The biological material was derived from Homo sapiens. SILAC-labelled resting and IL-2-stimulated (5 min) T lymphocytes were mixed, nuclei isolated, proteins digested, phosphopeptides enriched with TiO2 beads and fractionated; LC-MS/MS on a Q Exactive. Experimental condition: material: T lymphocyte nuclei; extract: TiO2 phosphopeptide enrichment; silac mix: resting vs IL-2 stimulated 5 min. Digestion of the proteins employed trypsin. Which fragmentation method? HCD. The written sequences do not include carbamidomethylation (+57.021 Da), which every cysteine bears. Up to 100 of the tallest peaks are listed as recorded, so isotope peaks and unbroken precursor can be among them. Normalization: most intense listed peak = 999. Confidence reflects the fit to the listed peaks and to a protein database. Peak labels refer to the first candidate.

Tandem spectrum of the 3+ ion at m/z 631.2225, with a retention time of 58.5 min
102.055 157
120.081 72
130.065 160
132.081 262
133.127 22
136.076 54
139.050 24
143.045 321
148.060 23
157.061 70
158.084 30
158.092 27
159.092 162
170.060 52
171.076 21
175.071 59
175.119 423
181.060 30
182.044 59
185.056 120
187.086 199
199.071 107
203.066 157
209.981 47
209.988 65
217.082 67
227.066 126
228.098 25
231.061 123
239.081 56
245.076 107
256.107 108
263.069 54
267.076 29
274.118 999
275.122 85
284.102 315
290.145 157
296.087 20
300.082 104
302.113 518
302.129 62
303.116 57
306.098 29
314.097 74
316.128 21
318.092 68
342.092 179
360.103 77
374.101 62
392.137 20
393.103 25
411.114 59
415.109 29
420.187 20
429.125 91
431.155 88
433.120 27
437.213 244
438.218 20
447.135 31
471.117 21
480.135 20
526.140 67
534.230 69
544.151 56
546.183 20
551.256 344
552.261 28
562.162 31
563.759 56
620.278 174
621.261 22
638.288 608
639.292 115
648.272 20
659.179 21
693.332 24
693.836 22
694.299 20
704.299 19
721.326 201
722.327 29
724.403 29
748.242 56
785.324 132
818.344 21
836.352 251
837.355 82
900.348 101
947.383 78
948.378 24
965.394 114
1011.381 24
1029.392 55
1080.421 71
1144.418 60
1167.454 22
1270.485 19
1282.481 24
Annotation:
imm E 102.055
imm F 120.081
y1-17 158.092
imm W 159.092
internal DS-28 175.071
y1 175.119
internal DS-18 185.056
internal DS 203.066
internal ED-28 217.082
internal ED-18 227.066
internal DD 231.061
internal ED 245.076
internal DM[+15.9949] 263.069
a2 274.118
a2 M+1 275.122
b2-18 284.102
y2 290.145
internal DDS-18 300.082
b2 302.113
b2 M+1 303.116
internal WE 316.128
internal DDS 318.092
internal EDD-18 342.092
internal EDD 360.103
y3-17 420.187
b3 431.155
internal DDSD 433.120
y3 437.213
y3 M+1 438.218
internal EDDS 447.135
y4-17 534.230
b4 546.183
y4 551.256
y4 M+1 552.261
y5-18 620.278
y5-17 621.261
y5 638.288
y5 M+1 639.292
y6-64 721.326
y6-64 M+1 722.327
b6 748.242
y6 785.324
y7-64 836.352
y7-64 M+1 837.355
y7 900.348
y8-64 965.394
y8-18 1011.381
y8 1029.392
y9-64 1080.421
y9 1144.418
y10-64 1167.454
y11-64 1282.481
Top candidate: DWEDDSDEDM[+15.9949]SNFDR (firm)
PTMs: oxidation on M10; Formula: C75H102N20O36S; Monoisotopic mass: 1890.6486 Da; Precursor mass error: -1.6 ppm; Source protein: Prostaglandin E synthase 3 (PTGES3, Q15185); Residues: 108-122; Organism: Homo sapiens; Order not fixed by the main ion series: D1-W2, D5-S6